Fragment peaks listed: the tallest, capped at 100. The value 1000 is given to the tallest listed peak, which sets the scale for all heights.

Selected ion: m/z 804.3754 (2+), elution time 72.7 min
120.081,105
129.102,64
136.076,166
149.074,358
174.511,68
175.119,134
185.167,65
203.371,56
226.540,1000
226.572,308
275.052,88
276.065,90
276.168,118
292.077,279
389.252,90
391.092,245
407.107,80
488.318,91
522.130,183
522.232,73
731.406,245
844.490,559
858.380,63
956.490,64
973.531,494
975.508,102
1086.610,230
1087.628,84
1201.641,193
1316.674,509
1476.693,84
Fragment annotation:
175.119  y1 +R
276.168  y2 +T
389.252  y3 +L
488.318  y4 +V
731.406  y6 +NE
844.490  y7 +L
973.531  y8 +E
1086.610  y9 +L
1201.641  y10 +D
1316.674  y11 +D
1476.693  y12 +C(+57.02)
292.077  b2 +MC(+57.02)
407.107  b3 +D
522.130  b4 +D
956.490  y8-NH3
276.065  int(C(+57.02)D)
391.092  int(C(+57.02)DD)
Top hit: MC(+57.02)DDLELNEVLTR (0.99)
Modifications: carbamidomethylation on C2
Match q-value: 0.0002
Source protein: ABC transporter domain-containing protein (FOMPIDRAFT_59048, S8FIS7)
Precursor neutral mass: 1606.736 Da
Residues the ladder does not order: N8-E9

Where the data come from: The analysed material came from Fomitopsis pinicola. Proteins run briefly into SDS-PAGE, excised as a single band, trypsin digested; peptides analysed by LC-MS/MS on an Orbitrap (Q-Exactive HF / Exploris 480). Cleaved with trypsin. The peptides were measured on Orbitrap Exploris 480.